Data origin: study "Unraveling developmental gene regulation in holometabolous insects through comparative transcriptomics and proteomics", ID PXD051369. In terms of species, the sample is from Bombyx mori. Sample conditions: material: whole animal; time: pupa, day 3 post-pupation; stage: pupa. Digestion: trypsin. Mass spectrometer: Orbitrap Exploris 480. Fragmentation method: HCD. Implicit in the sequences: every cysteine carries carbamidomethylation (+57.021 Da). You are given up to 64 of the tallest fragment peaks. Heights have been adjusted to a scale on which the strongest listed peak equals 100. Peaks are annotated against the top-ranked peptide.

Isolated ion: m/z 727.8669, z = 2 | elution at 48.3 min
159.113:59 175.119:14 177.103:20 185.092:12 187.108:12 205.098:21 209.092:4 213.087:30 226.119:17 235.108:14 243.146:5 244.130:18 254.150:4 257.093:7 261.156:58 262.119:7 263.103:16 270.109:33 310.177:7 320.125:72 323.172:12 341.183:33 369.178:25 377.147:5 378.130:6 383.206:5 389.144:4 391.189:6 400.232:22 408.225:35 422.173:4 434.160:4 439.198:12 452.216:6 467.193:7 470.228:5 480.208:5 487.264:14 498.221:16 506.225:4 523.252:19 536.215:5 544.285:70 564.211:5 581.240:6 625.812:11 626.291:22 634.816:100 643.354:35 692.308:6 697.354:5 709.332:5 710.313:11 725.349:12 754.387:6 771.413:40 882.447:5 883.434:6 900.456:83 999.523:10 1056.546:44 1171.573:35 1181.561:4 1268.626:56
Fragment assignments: [(175.119, "y1"), (400.232, "y3"), (487.264, "y4"), (544.285, "y5"), (643.354, "y6"), (771.413, "y7"), (900.456, "y8"), (999.523, "y9"), (1056.546, "y10"), (1171.573, "y11"), (1268.626, "y12"), (634.816, "y12^2"), (187.108, "b2"), (383.206, "y3-NH3"), (754.387, "y7-NH3"), (882.447, "y8-H2O"), (883.434, "y8-NH3"), (625.812, "y12-H2O^2"), (159.113, "a2"), (185.092, "internal SP"), (213.087, "internal PD"), (226.119, "internal PQ"), (244.130, "internal VGS"), (270.109, "internal PDG"), (341.183, "internal VGSP"), (369.178, "internal VPDG"), (498.221, "internal PDGVE")]
Leading candidate: SVPDGVEQVGSPQR (prob. 99%)
Modified residues: none | Calculated mass: 1453.7161 Da | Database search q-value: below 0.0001 | Precursor neutral mass: 1453.719 Da | Residues whose order the peaks leave open: S1-V2, P12-Q13